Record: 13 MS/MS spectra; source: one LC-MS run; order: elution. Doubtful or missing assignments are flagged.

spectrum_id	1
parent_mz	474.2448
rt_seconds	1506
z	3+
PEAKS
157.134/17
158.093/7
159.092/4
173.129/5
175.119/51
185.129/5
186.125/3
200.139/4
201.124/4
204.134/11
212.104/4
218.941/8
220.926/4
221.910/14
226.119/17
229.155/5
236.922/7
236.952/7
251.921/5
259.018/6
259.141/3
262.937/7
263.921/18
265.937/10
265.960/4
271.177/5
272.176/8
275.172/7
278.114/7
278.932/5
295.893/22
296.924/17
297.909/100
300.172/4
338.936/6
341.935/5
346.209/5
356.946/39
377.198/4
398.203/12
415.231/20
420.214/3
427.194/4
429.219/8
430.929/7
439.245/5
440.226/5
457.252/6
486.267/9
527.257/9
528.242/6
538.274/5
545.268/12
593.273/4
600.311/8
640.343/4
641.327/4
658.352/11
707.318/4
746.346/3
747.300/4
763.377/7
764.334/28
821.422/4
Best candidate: KSNNTIYNAS[-18.0106]AAGK
Posterior probability: 0.90
Other candidates: none close
Intensity explained: 22%
Precursor neutral mass: 1419.713 Da
Ion assignments: 186.125 [y2-H2O]; 204.134 [y2]; 212.104 [int(AS[-18.0106]A)]; 275.172 [y3]; 346.209 [y4]; 398.203 [y5-NH3]; 415.231 [y5]; 427.194 [b4-NH3]; 486.267 [y6]; 527.257 [b5-H2O]; 528.242 [b5-NH3]; 545.268 [b5]; 600.311 [y7]; 640.343 [b6-H2O]; 641.327 [b6-NH3]; 658.352 [b6]; 746.346 [y8-NH3]; 763.377 [y8]; 821.422 [b7]

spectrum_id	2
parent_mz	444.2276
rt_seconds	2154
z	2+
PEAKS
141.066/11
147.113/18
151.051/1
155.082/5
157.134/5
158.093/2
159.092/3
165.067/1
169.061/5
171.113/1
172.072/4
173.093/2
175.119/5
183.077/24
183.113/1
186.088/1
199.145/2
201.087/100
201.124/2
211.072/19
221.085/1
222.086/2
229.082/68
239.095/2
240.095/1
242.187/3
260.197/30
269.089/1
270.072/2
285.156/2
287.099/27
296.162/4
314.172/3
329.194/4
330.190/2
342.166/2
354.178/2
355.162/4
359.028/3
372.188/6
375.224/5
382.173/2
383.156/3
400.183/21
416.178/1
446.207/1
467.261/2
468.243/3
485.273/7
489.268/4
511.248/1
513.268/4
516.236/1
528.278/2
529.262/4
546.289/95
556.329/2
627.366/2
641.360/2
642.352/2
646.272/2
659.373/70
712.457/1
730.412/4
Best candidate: [+42.0106]-DALGNDIK
Posterior probability: 0.85
Other candidates: other, 0.15
Intensity explained: 78%
Precursor neutral mass: 886.441 Da
Ion assignments: 147.113 [y1]; 171.113 [int(LG)]; 172.072 [int(GN)]; 201.087 [a2]; 211.072 [b2-H2O]; 229.082 [b2]; 242.187 [y2-H2O]; 260.197 [y2]; 285.156 [int(LGN)]; 287.099 [int(GND)]; 314.172 [a3]; 330.190 [y6 2+]; 342.166 [b3]; 375.224 [y3]; 400.183 [int(LGND)]; 489.268 [y4]; 528.278 [y5-H2O]; 529.262 [y5-NH3]; 546.289 [y5]; 641.360 [y6-H2O]; 642.352 [y6-NH3]; 659.373 [y6]; 730.412 [y7]

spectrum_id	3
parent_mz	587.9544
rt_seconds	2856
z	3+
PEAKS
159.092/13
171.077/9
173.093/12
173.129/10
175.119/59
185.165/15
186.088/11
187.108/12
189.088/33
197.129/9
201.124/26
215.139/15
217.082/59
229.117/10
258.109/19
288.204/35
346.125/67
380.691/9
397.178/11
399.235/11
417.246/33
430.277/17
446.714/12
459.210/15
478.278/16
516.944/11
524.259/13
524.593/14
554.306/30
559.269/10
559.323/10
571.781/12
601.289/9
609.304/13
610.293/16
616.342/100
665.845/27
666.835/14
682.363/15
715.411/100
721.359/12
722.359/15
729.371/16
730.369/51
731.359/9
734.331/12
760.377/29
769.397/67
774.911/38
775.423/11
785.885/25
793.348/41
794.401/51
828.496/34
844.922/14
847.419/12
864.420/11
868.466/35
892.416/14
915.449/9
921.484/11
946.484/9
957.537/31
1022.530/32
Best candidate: unassigned
Precursor neutral mass: 1760.841 Da

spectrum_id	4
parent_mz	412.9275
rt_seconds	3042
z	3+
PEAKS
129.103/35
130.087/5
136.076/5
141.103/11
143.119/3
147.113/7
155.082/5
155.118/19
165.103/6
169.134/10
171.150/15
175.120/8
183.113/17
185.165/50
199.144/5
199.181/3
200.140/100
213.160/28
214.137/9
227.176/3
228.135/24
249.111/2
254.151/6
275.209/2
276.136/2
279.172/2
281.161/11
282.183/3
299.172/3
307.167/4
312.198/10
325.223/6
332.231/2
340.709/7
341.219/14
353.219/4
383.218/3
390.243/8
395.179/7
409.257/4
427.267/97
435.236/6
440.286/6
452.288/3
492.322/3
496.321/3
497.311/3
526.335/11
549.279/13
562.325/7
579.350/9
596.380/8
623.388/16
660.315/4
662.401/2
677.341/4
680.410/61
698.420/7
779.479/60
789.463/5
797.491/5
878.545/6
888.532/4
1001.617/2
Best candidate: NILVVGPVP[+15.9949]GKK
Posterior probability: 0.75
Other candidates: other, 0.25
Precursor neutral mass: 1235.761 Da
Ion assignments: 129.103 [y1-H2O]; 130.087 [y1-NH3]; 147.113 [y1]; 200.140 [a2]; 228.135 [b2]; 254.151 [int(VGP)]; 275.209 [y2]; 299.172 [int(P[+15.9949]GK)]; 332.231 [y3]; 341.219 [b3]; 353.219 [int(VVGP)]; 427.267 [y4-H2O]; 440.286 [b4]; 579.350 [b6-NH3]; 596.380 [b6]; 698.420 [y7]; 797.491 [y8]; 888.532 [b9-NH3]

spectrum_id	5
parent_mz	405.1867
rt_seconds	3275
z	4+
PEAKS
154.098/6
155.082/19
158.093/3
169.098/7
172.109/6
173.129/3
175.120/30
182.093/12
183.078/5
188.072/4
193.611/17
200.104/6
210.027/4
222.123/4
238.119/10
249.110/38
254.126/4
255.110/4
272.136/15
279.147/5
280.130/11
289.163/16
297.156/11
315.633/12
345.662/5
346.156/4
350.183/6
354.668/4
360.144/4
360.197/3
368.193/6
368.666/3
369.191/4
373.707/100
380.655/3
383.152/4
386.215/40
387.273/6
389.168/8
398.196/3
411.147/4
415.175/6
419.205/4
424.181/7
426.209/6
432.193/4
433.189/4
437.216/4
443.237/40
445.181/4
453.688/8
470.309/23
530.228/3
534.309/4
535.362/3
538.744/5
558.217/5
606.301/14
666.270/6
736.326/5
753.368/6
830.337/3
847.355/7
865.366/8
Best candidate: QAPASSGIEFYGPNR + an aluminium ion in place of three protons (+23.958 Da) (site open)
Posterior probability: 0.90
Other candidates: none close
Precursor neutral mass: 1616.718 Da
Ion assignments: 155.082 [int(GP)]; 158.093 [y1-NH3]; 169.098 [int(AP)]; 172.109 [a2]; 175.120 [y1]; 182.093 [b2-H2O]; 183.078 [b2-NH3]; 193.611 [y3 2+]; 200.104 [b2]; 222.123 [y4 2+]; 272.136 [y2-NH3]; 279.147 [b3-H2O]; 280.130 [b3-NH3]; 289.163 [y2]; 297.156 [b3]; 350.183 [b4-H2O]; 368.193 [b4]; 369.191 [y3-NH3]; 386.215 [y3]; 411.147 [int(SGIE[+23.9581])]; 426.209 [y4-NH3]; 437.216 [b5-H2O]; 443.237 [y4]; 453.688 [y7 2+]; 530.228 [y9-NH3 2+]; 538.744 [y9 2+]; 606.301 [y5]; 736.326 [y14-H2O 2+]; 753.368 [y6]; 847.355 [b9-H2O]; 865.366 [b9]

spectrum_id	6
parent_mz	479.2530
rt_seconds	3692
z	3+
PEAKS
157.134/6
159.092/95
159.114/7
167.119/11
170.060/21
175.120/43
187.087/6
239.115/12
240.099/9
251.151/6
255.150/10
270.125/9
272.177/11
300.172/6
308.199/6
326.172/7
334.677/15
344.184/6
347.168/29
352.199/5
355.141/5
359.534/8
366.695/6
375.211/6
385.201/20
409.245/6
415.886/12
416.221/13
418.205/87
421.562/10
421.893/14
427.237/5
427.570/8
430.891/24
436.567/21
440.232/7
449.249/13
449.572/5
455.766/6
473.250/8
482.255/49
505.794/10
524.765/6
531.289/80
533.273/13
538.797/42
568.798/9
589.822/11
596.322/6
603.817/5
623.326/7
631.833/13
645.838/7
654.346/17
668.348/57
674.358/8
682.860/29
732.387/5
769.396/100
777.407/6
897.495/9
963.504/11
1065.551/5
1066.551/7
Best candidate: AGE[-18.0106]WLKTHLAGDR
Posterior probability: 0.85
Other candidates: other, 0.15
Intensity explained: 63%
Precursor neutral mass: 1434.737 Da
Ion assignments: 159.092 [imm. W]; 175.120 [y1]; 239.115 [int(TH)]; 240.099 [b3]; 251.151 [int(HL)]; 272.177 [int(WL-CO)]; 300.172 [int(WL)]; 334.677 [y6 2+]; 347.168 [y3]; 352.199 [int(THL)]; 355.141 [int(GE[-18.0106]W)]; 385.201 [y7 2+]; 418.205 [y4]; 436.567 [y11 3+]; 449.249 [y8 2+]; 473.250 [p-H2O 3+]; 505.794 [y9 2+]; 531.289 [y5]; 589.822 [y10-H2O 2+]; 645.838 [y11-NH3 2+]; 654.346 [y11 2+]; 668.348 [y6]; 682.860 [y12 2+]; 769.396 [y7]; 897.495 [y8]

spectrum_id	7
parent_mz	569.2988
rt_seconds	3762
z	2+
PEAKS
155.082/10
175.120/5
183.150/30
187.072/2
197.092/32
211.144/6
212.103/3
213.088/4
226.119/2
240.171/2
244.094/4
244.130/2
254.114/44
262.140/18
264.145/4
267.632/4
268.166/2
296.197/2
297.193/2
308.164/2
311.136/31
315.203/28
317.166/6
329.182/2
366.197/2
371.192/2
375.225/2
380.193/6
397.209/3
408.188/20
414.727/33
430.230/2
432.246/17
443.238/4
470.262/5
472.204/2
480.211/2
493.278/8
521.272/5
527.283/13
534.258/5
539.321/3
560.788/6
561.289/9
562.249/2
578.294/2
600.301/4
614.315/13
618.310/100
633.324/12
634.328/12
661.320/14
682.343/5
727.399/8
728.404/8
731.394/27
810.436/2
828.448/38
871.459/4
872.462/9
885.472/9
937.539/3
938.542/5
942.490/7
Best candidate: none found
Precursor neutral mass: 1136.583 Da

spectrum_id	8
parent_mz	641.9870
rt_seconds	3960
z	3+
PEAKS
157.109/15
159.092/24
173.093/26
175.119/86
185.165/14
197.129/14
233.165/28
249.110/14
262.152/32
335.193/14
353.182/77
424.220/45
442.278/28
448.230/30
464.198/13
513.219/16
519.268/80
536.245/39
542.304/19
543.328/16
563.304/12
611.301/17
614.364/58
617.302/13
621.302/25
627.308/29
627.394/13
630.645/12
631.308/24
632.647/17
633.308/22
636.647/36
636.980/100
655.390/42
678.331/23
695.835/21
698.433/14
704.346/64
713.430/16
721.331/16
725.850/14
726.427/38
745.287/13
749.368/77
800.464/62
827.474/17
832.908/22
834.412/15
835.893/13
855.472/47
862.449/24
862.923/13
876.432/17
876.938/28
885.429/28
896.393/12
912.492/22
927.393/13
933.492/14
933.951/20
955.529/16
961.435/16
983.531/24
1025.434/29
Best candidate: TAGTVGDVAGSAVSVATPVAR, carrying a calcium ion in place of two protons (+37.947 Da) at an undetermined site
Posterior probability: 0.40
Other candidates: other, 0.60
Precursor neutral mass: 1922.939 Da
Ion assignments: 157.109 [y1-H2O]; 173.093 [b2]; 175.119 [y1]; 442.278 [y4]; 543.328 [y5]; 614.364 [y6]; 713.430 [y7]; 800.464 [y8]; 876.432 [y19 2+]; 876.938 [y19 2+ M+1]; 1025.434 [b12]

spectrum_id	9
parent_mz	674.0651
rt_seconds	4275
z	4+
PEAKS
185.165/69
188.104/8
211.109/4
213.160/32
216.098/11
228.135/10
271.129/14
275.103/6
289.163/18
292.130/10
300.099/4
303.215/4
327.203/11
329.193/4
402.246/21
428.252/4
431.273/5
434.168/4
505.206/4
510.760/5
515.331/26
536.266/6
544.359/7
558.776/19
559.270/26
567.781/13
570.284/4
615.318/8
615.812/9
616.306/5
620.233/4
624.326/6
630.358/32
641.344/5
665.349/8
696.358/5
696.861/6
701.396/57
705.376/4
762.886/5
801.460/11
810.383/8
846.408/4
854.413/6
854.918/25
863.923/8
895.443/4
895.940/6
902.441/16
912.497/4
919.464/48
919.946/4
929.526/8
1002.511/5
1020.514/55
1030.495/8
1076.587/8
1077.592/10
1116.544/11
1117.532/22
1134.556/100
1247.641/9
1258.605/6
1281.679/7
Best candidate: no reliable match
Precursor neutral mass: 2692.231 Da

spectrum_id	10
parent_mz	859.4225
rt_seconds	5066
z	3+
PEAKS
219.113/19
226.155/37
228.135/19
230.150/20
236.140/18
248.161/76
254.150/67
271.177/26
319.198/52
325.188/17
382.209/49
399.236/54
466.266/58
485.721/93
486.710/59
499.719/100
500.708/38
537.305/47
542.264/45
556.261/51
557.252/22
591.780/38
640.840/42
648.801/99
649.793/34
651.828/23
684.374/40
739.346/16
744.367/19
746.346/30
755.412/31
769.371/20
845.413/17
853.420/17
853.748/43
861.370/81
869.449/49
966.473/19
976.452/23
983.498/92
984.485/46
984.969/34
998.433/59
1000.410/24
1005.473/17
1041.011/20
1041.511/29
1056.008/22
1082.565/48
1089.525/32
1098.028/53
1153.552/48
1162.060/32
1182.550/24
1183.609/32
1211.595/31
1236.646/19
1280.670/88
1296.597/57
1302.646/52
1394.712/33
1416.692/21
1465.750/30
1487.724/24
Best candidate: GPVQNLDDHLANPTVNNAFAFATK and a sodium ion in place of a proton (+21.982 Da), position not fixed by the fragments
Posterior probability: 0.90
Other candidates: none close
Precursor neutral mass: 2575.246 Da
Ion assignments: 219.113 [int(AF)]; 226.155 [a3]; 228.135 [int(VQ)]; 230.150 [y2-H2O]; 236.140 [b3-H2O]; 248.161 [y2]; 254.150 [b3]; 319.198 [y3]; 325.188 [int(PVQ)]; 382.209 [b4]; 466.266 [y4]; 499.719 [b9 2+]; 537.305 [y5]; 556.261 [b10 2+]; 591.780 [b11 2+]; 640.840 [y12 2+]; 648.801 [b12 2+]; 684.374 [y6]; 739.346 [b14-NH3 2+]; 746.346 [b7]; 755.412 [y7]; 853.420 [p-H2O 3+]; 853.748 [p-NH3 3+]; 861.370 [b8]; 869.449 [y8]; 966.473 [y9-NH3]; 983.498 [y9]; 998.433 [b9]; 1041.011 [y19 2+]; 1041.511 [y19 2+ M+1]; 1056.008 [b20 2+]; 1082.565 [y10]; 1089.525 [y20-NH3 2+]; 1098.028 [y20 2+]; 1153.552 [y21-NH3 2+]; 1162.060 [y21 2+]; 1182.550 [b11]; 1183.609 [y11]; 1211.595 [y22 2+]; 1280.670 [y12]; 1296.597 [b12]; 1394.712 [y13]; 1465.750 [y14]

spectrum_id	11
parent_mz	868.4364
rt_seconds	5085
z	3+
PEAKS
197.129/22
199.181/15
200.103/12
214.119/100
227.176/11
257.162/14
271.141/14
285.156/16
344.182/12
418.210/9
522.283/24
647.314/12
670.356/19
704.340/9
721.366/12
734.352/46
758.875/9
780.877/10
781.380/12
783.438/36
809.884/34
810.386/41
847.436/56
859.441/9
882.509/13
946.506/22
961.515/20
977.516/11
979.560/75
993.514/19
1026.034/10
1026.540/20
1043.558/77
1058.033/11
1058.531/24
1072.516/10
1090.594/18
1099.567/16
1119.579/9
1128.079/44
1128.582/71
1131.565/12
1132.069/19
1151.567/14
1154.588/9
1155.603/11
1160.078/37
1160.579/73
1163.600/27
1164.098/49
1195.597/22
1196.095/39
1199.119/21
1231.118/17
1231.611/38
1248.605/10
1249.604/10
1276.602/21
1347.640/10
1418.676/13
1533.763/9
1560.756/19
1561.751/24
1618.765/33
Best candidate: AAAAGFEKGIDRFDE[-18.0106]PVLSM[+15.9949]RPLD
Posterior probability: 0.60
Other candidates: AAAAGFEKGID[-18.0106]RFDEPVLSM[+15.9949]RPLD, 0.10; AAAAGFEKGIDRFD[-18.0106]EPVLSM[+15.9949]RPLD, 0.10; other, 0.20
Precursor neutral mass: 2602.287 Da
Ion assignments for the first candidate: 200.103 [int(AAG)]; 214.119 [b3]; 257.162 [a4]; 271.141 [int(AAAG)]; 285.156 [b4]; 344.182 [y3]; 522.283 [y9 2+]; 647.314 [y5]; 670.356 [y6-CH4SO]; 734.352 [y6]; 780.877 [b15 2+]; 781.380 [b15 2+ M+1]; 783.438 [y7-CH4SO]; 847.436 [y7]; 882.509 [y8-CH4SO]; 946.506 [y8]; 961.515 [y17-CH4SO 2+]; 979.560 [y9-CH4SO]; 993.514 [y17 2+]; 1026.034 [y18-CH4SO 2+]; 1026.540 [y9-NH3]; 1043.558 [y9]; 1058.033 [y18 2+]; 1058.531 [y18 2+ M+1]; 1090.594 [y10-CH4SO]; 1099.567 [y19-CH4SO 2+]; 1128.079 [y20-CH4SO 2+]; 1128.582 [y20-CH4SO 2+ M+1]; 1131.565 [y19 2+]; 1132.069 [y19 2+ M+1]; 1151.567 [y20-NH3 2+]; 1154.588 [y10]; 1160.078 [y20 2+]; 1160.579 [y20 2+ M+1]; 1163.600 [y21-CH4SO 2+]; 1164.098 [y21-CH4SO 2+ M+1]; 1195.597 [y21 2+]; 1196.095 [y21 2+ M+1]; 1199.119 [y22-CH4SO 2+]; 1231.118 [y22 2+]; 1231.611 [y22 2+ M+1]; 1560.756 [b15]; 1561.751 [b15 M+1]

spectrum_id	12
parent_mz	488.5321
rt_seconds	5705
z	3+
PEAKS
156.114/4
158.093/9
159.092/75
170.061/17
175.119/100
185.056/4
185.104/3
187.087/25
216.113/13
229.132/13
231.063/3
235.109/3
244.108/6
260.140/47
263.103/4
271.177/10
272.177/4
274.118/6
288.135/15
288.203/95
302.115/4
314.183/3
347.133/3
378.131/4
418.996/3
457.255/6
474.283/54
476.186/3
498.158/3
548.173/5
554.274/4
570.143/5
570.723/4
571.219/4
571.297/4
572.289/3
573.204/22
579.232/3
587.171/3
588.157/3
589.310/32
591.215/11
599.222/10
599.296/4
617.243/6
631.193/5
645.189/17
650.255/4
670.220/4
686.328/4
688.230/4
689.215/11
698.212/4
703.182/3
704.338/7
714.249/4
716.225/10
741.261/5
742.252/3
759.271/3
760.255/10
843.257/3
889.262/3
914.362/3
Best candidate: TWFDDADDWLR, carrying an aluminium ion in place of three protons (+23.958 Da) at an undetermined site
Posterior probability: 0.90
Other candidates: none close
Precursor neutral mass: 1462.574 Da
Ion assignments: 158.093 [y1-NH3]; 159.092 [imm. W]; 175.119 [y1]; 229.132 [y3-NH3 2+]; 231.063 [int(DD)]; 235.109 [int(FD-CO)]; 260.140 [a2]; 263.103 [int(FD)]; 271.177 [y2-NH3]; 274.118 [int(DW-CO)]; 288.135 [b2]; 288.203 [y2]; 302.115 [int(DW)]; 457.255 [y3-NH3]; 474.283 [y3]; 571.297 [y4-H2O]; 572.289 [y4-NH3]; 589.310 [y4]; 686.328 [y5-H2O]; 689.215 [b5]; 704.338 [y5]; 760.255 [b6]; 914.362 [y7]

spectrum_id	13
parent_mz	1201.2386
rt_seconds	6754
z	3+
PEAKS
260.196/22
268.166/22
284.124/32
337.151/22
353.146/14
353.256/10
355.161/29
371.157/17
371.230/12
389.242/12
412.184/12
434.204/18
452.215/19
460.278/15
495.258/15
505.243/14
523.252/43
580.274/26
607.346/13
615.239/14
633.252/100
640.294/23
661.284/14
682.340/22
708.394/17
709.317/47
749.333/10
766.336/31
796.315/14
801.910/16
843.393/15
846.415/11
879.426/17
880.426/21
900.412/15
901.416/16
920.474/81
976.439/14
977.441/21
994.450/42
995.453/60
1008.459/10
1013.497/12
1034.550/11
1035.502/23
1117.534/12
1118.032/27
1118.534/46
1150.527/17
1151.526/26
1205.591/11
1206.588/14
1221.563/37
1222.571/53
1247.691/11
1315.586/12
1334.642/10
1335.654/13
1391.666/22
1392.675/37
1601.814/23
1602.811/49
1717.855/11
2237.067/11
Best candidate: [+27.9949]-VNGGPAGEGLDPLYPGESFDPLGLADDPDTFAELK
Posterior probability: 0.25
Other candidates: other, 0.75
Precursor neutral mass: 3600.694 Da
Ion assignments: 260.196 [y2]; 268.166 [int(PLG)]; 284.124 [int(PGE)]; 355.161 [int(PAGE)]; 371.157 [int(PGES)]; 371.230 [y3-H2O]; 389.242 [y3]; 412.184 [int(PAGEG)]; 460.278 [y4]; 607.346 [y5]; 633.252 [int(PGESFD)]; 661.284 [int(PDTFAE)]; 708.394 [y6]; 749.333 [b9-H2O]; 880.426 [b10]; 920.474 [y8]; 977.441 [b11-H2O]; 995.453 [b11]; 1035.502 [y9]; 1117.534 [y21 2+]; 1118.032 [y21 2+ M+1]; 1118.534 [y21 2+ M+2]; 1150.527 [y10]; 1205.591 [b13]; 1206.588 [b13 M+1]; 1221.563 [y11]; 1222.571 [y11 M+1]; 1334.642 [y12]; 1335.654 [y12 M+1]; 1391.666 [y13]; 1392.675 [y13 M+1]; 1601.814 [y15]

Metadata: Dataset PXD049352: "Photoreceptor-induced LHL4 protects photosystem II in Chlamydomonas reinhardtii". Derived from Chlamydomonas reinhardtii. Enzymatic digestion was performed using trypsin. Note that the instrument was Orbitrap Exploris 480.